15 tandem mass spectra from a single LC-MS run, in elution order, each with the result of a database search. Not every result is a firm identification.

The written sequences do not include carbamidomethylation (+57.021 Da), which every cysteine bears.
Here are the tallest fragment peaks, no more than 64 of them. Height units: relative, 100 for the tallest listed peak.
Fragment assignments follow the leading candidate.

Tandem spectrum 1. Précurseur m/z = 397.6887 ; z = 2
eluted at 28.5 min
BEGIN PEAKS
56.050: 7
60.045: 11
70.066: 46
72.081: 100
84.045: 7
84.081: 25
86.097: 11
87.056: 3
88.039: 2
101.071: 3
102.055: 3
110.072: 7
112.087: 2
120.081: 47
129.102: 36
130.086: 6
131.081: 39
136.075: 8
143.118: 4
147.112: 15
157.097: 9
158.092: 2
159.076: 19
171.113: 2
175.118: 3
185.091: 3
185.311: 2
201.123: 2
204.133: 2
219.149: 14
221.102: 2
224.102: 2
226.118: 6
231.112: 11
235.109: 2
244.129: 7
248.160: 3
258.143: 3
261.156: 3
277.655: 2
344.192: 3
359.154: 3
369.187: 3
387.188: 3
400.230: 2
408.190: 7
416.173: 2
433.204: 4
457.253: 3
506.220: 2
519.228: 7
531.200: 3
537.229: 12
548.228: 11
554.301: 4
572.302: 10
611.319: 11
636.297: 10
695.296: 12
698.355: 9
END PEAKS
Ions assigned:
  72.08 imm. V
  131.08 a2
  129.10 y1-18
  84.08 imm. K-17
  159.08 b2
  147.11 y1
  537.23 y4
  60.05 a1
  572.30 y5-64
  636.30 y5
  519.23 y4-18
  244.13 y2-17
  84.05 imm. E-18
  408.19 y3
  130.09 y1-17
  143.12 internal AV-28
  258.14 b3
  387.19 b4
  87.06 imm. N
  261.16 y2
  102.06 imm. E
  344.19 y3-64
  171.11 internal AV
ID: SAVEM(ox)NK, secure, 99%
PTMs: oxidation on M5 | Theoretical neutral mass: 793.3640 Da | Neutral mass: 793.363 Da

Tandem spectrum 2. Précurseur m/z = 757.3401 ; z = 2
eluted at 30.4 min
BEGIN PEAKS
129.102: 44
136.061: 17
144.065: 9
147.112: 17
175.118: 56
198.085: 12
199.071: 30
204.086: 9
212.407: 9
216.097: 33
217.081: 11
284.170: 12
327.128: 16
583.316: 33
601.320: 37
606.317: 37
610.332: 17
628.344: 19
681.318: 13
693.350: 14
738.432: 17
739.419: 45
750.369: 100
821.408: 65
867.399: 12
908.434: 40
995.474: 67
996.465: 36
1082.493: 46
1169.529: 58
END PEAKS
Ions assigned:
  750.37 y8
  995.47 y11
  821.41 y9
  1169.53 y13
  175.12 y1
  1082.49 y12
  908.43 y10
  606.32 y6
  216.10 b3
  199.07 internal SE-18
  327.13 b4-18
  693.35 y7
  198.09 b3-18
  217.08 internal SE
ID: AGSESSSSAGSSGSLSR, secure, 99%
PTMs: none | Theoretical neutral mass: 1512.6652 Da | Neutral mass: 1512.666 Da

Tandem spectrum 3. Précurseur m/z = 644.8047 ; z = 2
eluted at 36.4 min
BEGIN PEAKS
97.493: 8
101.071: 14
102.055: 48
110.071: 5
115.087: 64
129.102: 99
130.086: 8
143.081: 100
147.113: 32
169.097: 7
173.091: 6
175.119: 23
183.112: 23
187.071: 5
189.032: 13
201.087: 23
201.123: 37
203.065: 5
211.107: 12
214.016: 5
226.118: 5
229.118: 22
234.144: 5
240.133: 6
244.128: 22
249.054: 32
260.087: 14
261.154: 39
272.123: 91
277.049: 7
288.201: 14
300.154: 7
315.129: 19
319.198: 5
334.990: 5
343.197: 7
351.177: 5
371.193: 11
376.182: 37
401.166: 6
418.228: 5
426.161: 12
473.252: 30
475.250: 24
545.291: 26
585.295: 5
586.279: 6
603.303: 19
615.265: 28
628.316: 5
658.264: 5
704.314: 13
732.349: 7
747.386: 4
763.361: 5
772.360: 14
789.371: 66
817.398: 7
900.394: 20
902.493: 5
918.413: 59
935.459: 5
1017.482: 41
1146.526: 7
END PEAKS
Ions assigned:
  143.08 b2
  129.10 y1-18
  272.12 b3
  789.37 y7
  115.09 a2
  918.41 y8
  102.06 imm. E
  1017.48 y9
  261.15 y2
  376.18 y3
  201.12 internal EV-28
  147.11 y1
  475.25 y4
  201.09 internal AE
  244.13 a3
  229.12 internal EV
  900.39 y8-18
  603.30 y5
  315.13 internal GEQ
  101.07 imm. Q
  211.11 internal EV-18
  371.19 b4
  130.09 y1-17
  1146.53 y10
  343.20 a4
  732.35 y6
  300.15 internal AEV
  586.28 y5-17
  173.09 internal AE-28
  187.07 internal EG
  585.30 y5-18
ID: AAEVEGEQVDNK, secure, 99%
PTMs: none | Theoretical neutral mass: 1287.5943 Da | Neutral mass: 1287.595 Da

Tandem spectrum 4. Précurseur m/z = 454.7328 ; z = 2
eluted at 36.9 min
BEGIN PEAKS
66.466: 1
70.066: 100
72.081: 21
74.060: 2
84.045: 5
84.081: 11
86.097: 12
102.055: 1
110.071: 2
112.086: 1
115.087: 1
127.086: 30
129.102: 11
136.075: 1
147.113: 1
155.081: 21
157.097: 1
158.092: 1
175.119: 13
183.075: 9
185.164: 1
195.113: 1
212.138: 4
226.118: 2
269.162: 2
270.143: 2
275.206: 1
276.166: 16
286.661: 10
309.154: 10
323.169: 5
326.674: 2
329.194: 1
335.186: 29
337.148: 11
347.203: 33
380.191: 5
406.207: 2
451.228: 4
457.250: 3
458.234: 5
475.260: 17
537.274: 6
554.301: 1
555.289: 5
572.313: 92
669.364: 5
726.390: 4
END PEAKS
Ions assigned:
  70.07 imm. P
  572.31 y5
  347.20 y3
  335.19 y6^2+
  155.08 a2
  475.26 y4
  276.17 y2
  175.12 y1
  337.15 b4
  286.66 y5^2+
  309.15 a4
  183.08 b2
  555.29 y5-17
  84.05 a1
  458.23 y4-17
  380.19 internal GPPQ
  323.17 internal PPQ
  669.36 y6
  726.39 y7
  457.25 y4-18
  226.12 internal PQ
  74.06 imm. T
  326.67 y6-17^2+
  554.30 y5-18
  195.11 internal PP
  329.19 y3-18
  112.09 imm. R-17
  158.09 y1-17
ID: (pyro)-QAGPPQATR, secure, 99%
PTMs: cyclisation to pyroglutamate on the N-terminus | Theoretical neutral mass: 907.4512 Da | Neutral mass: 907.451 Da

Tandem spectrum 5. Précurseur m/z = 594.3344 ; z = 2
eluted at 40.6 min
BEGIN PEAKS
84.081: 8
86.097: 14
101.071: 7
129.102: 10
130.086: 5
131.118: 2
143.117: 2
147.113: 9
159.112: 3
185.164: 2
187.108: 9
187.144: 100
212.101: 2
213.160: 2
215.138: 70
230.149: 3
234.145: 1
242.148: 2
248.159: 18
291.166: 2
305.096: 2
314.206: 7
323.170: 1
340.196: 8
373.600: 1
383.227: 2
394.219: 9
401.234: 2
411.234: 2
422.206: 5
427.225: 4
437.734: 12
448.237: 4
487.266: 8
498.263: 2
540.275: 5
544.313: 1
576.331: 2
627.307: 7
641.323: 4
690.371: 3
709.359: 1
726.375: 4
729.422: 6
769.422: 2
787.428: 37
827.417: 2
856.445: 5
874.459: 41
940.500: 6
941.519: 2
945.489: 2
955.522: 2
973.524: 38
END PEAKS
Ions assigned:
  187.14 a2
  215.14 b2
  874.46 y8
  973.52 y9
  787.43 y7
  248.16 y2
  86.10 imm. L/I
  437.73 y8^2+
  129.10 y1-18
  147.11 y1
  187.11 internal VS
  394.22 y7^2+
  487.27 y9^2+
  84.08 imm. K-17
  340.20 internal PNK
  314.21 b3
  940.50 b9
  540.28 internal PNKAE
  130.09 y1-17
  856.45 y8-18
  448.24 y4
  641.32 internal PNKAET
  427.23 internal SPNK
  159.11 internal VS-28
  690.37 y6
  230.15 y2-18
  185.16 internal LV-28
  769.42 y7-18
  576.33 y5
  955.52 y9-18
  401.23 b4
  411.23 internal PNKA
  383.23 b4-18
  212.10 internal PN
  213.16 internal LV
ID: TLVSPNKAETK, secure, 99%
PTMs: none | Theoretical neutral mass: 1186.6558 Da | Neutral mass: 1186.654 Da

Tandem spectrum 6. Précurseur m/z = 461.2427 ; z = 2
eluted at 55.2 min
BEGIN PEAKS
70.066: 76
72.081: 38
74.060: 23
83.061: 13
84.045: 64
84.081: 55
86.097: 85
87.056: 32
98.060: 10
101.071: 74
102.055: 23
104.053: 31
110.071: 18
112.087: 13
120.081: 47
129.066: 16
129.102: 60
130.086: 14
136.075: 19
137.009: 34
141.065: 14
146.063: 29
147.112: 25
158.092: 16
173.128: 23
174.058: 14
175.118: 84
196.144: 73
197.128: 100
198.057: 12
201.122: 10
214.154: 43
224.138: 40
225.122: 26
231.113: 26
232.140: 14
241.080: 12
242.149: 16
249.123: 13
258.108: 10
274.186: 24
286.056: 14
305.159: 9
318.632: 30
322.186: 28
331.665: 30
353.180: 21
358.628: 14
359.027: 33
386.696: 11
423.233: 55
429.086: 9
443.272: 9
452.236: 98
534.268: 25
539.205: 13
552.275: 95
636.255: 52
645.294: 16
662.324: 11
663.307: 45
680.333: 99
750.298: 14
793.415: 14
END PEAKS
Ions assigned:
  680.33 y5
  452.24 prec-18^2+
  552.28 y4
  86.10 imm. L/I
  175.12 y1
  101.07 a1
  84.05 imm. E-18
  423.23 y3
  120.08 imm. F
  663.31 y5-17
  214.15 a2
  224.14 b2-18
  331.67 y5-18^2+
  322.19 y2
  231.11 internal TF-18
  225.12 b2-17
  534.27 y4-18
  74.06 imm. T
  102.06 imm. E
  353.18 b3-17
  158.09 y1-17
  242.15 b2
  793.42 y6
  112.09 imm. R-17
  249.12 internal TF
  662.32 y5-18
  258.11 internal QE
  305.16 y2-17
ID: QLQETFR, secure, 99%
PTMs: none | Theoretical neutral mass: 920.4716 Da | Neutral mass: 920.471 Da

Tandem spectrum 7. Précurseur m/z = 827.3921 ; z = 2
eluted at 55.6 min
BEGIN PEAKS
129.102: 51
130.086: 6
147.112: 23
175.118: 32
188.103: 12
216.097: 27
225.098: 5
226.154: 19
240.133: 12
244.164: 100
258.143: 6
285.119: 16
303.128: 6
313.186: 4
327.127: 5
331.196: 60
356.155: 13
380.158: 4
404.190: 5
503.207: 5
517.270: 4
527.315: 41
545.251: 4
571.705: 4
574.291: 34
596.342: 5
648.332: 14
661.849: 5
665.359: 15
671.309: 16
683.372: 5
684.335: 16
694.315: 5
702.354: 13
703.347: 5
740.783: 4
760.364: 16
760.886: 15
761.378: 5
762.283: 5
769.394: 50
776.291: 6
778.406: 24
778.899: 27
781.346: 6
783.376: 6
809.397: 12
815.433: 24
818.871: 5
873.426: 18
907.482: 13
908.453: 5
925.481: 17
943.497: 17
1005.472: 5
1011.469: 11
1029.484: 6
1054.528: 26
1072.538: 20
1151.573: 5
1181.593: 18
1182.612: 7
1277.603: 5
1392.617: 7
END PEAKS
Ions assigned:
  244.16 y2
  331.20 y3
  129.10 y1-18
  527.32 y5
  216.10 b2
  147.11 y1
  226.15 y2-18
  873.43 b8
  285.12 b3-18
  356.16 b4-18
  188.10 a2
  240.13 internal EK-18
  130.09 y1-17
  1029.48 b10-98
  781.35 y7
  258.14 internal EK
  303.13 b3
  1151.57 y10
  503.21 b5
  694.32 y6
  683.37 y7-98
  596.34 y6-98
  818.87 prec-17^2+
  313.19 y3-18
ID: NTSAEKELSS(ph)PVSPK, secure, 98%
PTMs: phosphorylation on S10 | Theoretical neutral mass: 1652.7658 Da | Neutral mass: 1652.770 Da

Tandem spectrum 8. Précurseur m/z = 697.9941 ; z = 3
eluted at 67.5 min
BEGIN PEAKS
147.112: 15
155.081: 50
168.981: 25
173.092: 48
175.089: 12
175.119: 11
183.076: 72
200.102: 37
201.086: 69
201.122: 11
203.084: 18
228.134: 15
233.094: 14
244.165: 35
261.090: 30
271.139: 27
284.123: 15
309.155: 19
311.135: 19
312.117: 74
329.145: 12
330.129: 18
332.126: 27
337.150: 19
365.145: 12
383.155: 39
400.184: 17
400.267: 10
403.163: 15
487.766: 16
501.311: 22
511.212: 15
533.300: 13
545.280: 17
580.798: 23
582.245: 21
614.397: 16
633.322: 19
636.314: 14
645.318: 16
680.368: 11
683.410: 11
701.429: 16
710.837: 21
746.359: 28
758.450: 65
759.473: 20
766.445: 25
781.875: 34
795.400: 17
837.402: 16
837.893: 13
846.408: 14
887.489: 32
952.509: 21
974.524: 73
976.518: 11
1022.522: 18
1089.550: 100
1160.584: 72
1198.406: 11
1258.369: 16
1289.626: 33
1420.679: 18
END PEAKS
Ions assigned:
  312.12 b3-18
  183.08 b2-18
  201.09 b2
  173.09 a2
  383.16 b4-18
  746.36 y13^2+
  332.13 internal MEA
  1420.68 y12
  330.13 b3
  837.40 y15-18^2+
  846.41 y15^2+
  837.89 y15-17^2+
  175.12 y1
ID: AEEAAEAELMEAWASTARR, probable, 85% or none of these, outside chance, 15%
PTMs: none | Theoretical neutral mass: 2090.9691 Da | Source protein: PNMA family member 8A (Pnma8a, A0ABK0LV36) | Protein positions: 177-195 | Neutral mass: 2090.960 Da

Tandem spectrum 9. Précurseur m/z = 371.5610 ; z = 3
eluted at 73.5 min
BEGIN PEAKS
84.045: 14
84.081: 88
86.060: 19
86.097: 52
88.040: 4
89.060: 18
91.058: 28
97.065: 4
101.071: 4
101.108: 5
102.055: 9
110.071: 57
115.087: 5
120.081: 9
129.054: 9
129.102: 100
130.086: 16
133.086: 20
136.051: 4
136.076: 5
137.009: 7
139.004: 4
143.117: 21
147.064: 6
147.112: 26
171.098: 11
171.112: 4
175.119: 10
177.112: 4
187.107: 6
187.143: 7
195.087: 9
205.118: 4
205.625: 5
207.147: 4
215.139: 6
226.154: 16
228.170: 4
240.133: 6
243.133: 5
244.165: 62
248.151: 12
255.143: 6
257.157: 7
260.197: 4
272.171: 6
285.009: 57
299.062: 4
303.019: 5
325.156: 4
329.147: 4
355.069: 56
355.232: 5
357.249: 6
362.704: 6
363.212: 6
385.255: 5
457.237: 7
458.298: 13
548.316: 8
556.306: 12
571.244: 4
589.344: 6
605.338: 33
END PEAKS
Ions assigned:
  129.10 y1-18
  84.08 imm. K-17
  244.17 y2
  86.10 imm. L/I
  147.11 y1
  130.09 y1-17
  226.15 y2-18
  458.30 y4
  556.31 b6
  357.25 y3
  101.11 imm. K
  88.04 imm. D
  228.17 b2
ID: VKGGVDVTLPK, secure, 99%
PTMs: none | Theoretical neutral mass: 1111.6601 Da | Source protein: AHNAK nucleoprotein (AHNAK, A0A5F7ZZ82) | Protein positions: 672-682 | Neutral mass: 1111.661 Da

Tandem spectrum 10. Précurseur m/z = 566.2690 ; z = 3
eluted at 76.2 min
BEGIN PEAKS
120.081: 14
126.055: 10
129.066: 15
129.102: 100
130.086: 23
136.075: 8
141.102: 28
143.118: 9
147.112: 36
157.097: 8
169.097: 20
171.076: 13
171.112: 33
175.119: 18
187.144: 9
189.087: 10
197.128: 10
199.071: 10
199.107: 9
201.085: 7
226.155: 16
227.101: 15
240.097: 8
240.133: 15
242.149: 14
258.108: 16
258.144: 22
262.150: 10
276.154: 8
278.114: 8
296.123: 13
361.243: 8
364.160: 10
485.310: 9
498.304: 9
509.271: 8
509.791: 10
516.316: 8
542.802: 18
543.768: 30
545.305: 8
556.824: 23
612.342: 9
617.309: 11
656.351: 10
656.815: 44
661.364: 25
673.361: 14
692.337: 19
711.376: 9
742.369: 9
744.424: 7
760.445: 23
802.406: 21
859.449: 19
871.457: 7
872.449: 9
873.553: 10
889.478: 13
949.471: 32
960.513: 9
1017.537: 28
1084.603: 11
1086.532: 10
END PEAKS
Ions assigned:
  656.82 y10^2+
  949.47 y7
  543.77 y8^2+
  802.41 y6
  692.34 y11^2+
  175.12 y1
  673.36 y5
  120.08 imm. F
  296.12 b3-18
  189.09 a2
  1086.53 y8
  364.16 internal PEH
  199.07 b2-18
  545.31 y4
ID: ESPAPEHFEQEQLR, secure, 99%
PTMs: none | Theoretical neutral mass: 1695.7853 Da | Neutral mass: 1695.785 Da

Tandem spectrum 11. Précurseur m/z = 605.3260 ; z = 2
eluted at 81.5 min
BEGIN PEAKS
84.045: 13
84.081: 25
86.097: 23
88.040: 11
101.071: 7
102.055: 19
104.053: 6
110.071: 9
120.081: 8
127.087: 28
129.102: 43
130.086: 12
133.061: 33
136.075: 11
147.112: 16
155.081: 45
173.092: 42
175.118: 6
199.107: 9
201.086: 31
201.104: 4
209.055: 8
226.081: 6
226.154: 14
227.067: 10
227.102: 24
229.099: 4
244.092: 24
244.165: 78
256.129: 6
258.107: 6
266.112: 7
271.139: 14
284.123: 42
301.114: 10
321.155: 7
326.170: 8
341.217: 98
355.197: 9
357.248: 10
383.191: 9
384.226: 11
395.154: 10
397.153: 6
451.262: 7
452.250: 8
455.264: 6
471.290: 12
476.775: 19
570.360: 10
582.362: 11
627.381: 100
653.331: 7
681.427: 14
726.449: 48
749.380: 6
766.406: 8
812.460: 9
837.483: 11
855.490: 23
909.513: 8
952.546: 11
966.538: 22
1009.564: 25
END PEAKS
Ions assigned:
  627.38 y6
  244.17 y2
  726.45 y7
  155.08 internal GP
  129.10 y1-18
  284.12 internal EGP
  173.09 a2
  201.09 b2
  127.09 internal GP-28
  1009.56 y10
  84.08 imm. K-17
  227.10 internal PE
  855.49 y8
  86.10 imm. L/I
  476.78 y9^2+
  102.06 imm. E
  147.11 y1
  271.14 internal GVN
  226.15 y2-18
  84.05 imm. E-18
  130.09 y1-17
  471.29 y4
  384.23 internal GVNL
  952.55 y9
  837.48 y8-18
  357.25 y3
  570.36 y5
  383.19 internal GPEV
  199.11 internal PE-28
  326.17 internal PEV
  266.11 internal EGP-18
  258.11 b3
ID: AEGPEVGVNLPK, secure, 99%
PTMs: none | Theoretical neutral mass: 1208.6401 Da | Neutral mass: 1208.637 Da
Further peaks fit a co-eluting peptide: DQGPMVLQPPK [z=2] - b2 244.09, b3 301.11, y3 341.22, y5 582.36, y6 681.43, y9 966.54

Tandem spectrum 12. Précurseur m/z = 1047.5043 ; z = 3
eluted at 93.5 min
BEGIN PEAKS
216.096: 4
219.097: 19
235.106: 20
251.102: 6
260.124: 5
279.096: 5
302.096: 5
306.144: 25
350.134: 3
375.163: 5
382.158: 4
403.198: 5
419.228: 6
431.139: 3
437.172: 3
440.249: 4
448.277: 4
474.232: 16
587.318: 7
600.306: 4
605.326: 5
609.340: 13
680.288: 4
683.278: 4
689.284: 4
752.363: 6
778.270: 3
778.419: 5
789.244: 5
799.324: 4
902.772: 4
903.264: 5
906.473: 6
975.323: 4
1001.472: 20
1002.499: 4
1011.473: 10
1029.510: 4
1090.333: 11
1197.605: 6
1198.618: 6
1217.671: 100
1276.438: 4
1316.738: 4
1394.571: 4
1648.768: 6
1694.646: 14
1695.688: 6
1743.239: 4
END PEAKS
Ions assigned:
  1217.67 y12
  609.34 y12^2+
  1011.47 b11-18
  1198.62 b13 13C
  906.47 y9
  1197.61 b13
  778.42 y8
  260.12 b3
  1316.74 y13
  1029.51 b11
  440.25 internal PTIQ
ID: SATPATDGRATPATEES(ph)TVPTIQSSATLATK, outside chance, 25% or SATPATDGRAT(ph)PATEESTVPTIQSSATLATK, outside chance, 15% or SATPATDGRATPAT(ph)EESTVPTIQSSATLATK, outside chance, 10% or SATPATDGRATPATEEST(ph)VPTIQSSATLATK, outside chance, 5% or none of these, uncertain, 45%
These differ only in where the modification sits.
Neutral mass: 3139.491 Da

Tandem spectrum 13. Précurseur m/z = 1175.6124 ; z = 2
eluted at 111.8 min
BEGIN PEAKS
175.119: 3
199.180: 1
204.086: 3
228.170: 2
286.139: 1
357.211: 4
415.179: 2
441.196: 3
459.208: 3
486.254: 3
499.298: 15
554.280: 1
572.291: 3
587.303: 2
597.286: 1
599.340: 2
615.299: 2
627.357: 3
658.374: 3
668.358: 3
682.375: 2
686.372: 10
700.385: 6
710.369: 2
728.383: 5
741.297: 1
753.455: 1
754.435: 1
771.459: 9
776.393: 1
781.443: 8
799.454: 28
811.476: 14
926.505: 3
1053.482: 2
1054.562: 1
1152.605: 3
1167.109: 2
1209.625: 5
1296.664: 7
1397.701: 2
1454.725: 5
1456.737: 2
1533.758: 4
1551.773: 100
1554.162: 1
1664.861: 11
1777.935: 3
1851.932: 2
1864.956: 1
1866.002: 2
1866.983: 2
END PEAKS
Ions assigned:
  1551.77 y15
  799.45 b7
  499.30 y4
  811.48 y7
  1664.86 y16
  686.37 b6
  771.46 a7
  781.44 b7-18
  1296.66 y12
  1209.63 y11
  1454.73 y14
  1533.76 y15-18
  357.21 b3
  175.12 y1
  668.36 b6-18
  658.37 a6
  627.36 y5
  1777.94 y17
  486.25 b4
  926.51 y8
  1152.61 y10
  459.21 internal EESL
  228.17 b2
  1851.93 b18
  1397.70 y13
  1167.11 prec-17^2+
  1864.96 y18
  776.39 y15^2+
ID: VKEESLLPGTSGPEDALQPVQR, secure, 99%
PTMs: none | Theoretical neutral mass: 2349.2176 Da | Neutral mass: 2349.210 Da

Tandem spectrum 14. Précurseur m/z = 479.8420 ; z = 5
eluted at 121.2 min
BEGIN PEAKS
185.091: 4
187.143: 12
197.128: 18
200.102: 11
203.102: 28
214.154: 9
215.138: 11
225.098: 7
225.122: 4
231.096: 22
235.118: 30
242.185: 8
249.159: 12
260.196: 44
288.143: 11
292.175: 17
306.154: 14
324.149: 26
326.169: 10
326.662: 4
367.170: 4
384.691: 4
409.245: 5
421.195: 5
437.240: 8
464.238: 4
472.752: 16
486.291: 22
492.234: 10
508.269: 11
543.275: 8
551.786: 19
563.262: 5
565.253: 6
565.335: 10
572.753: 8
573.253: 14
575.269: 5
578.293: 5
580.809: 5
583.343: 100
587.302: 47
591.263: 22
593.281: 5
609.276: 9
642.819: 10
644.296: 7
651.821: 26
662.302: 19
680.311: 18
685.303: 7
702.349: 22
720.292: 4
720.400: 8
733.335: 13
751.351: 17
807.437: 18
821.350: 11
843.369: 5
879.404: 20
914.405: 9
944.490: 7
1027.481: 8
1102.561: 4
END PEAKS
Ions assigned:
  583.34 y5
  587.30 y11^2+
  260.20 y2
  235.12 internal PH
  203.10 internal TE-28
  651.82 y12^2+
  486.29 y4
  231.10 internal TE
  702.35 y13^2+
  879.40 b8
  662.30 b6-18
  551.79 y10^2+
  197.13 internal LT-18
  680.31 b6
  807.44 y7
  292.18 y5^2+
  751.35 b7
  472.75 y8^2+
  306.15 b3
  733.34 b7-18
  187.14 internal LT-28
  288.14 b3-18
  200.10 internal AQ
  508.27 y9^2+
  215.14 internal LT
  565.34 y5-18
  492.23 b4
  642.82 y12-18^2+
  609.28 internal PHWTS
  543.28 y10-17^2+
  437.24 internal PPEI
  720.40 y6
  242.19 y2-18
  944.49 y8
  225.10 internal HS
  578.29 y11-18^2+
  593.28 b5
  575.27 b5-18
  421.20 internal PHW
  367.17 b7-18^2+
  1102.56 y10
  464.24 y8-17^2+
ID: APHWTSAQLTEASAHSHPPEIK, secure, 99%
PTMs: none | Theoretical neutral mass: 2394.1717 Da | Neutral mass: 2394.174 Da

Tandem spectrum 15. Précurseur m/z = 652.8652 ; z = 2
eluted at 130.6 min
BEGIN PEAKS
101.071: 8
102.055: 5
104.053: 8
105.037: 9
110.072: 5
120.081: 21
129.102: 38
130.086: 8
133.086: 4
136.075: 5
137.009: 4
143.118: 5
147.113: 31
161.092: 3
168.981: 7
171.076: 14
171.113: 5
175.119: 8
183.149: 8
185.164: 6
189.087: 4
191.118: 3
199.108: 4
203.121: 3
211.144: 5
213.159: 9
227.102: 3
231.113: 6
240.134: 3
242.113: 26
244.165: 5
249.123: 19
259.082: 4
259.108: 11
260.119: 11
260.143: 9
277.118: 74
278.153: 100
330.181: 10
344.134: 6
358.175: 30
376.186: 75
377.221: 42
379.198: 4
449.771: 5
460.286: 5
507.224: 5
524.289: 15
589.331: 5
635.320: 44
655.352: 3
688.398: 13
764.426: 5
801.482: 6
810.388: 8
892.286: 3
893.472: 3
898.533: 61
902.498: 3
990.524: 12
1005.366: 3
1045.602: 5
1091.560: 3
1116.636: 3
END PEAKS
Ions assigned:
  898.53 y8
  242.11 b3-18
  120.08 imm. F
  171.08 b2-18
  688.40 y6
  175.12 y1
  801.48 y7
  1045.60 y9
  449.77 y8^2+
  589.33 y5
  460.29 y4
  102.06 imm. E
  189.09 b2
  161.09 a2
  1116.64 y10
ID: TSAFPIVESVVR, secure, 99%
PTMs: none | Theoretical neutral mass: 1303.7136 Da | Source protein: AHNAK nucleoprotein 2 (AHNAK2, A0A5F7ZVU6) | Protein positions: 4825-4836 | Neutral mass: 1303.716 Da

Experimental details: The study covers Macaca mulatta and Rattus norvegicus. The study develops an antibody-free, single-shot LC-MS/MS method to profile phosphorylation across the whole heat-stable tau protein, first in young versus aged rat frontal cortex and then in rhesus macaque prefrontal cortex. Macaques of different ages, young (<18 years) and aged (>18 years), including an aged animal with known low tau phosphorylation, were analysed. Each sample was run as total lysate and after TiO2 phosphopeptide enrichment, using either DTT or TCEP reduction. Sample conditions: material: dorsolateral prefrontal cortex; time: 28.6 years of age; age group: aged; extract: heat-stable fraction, total lysate (unenriched). Digested with trypsin. Spectrometer: Q Exactive.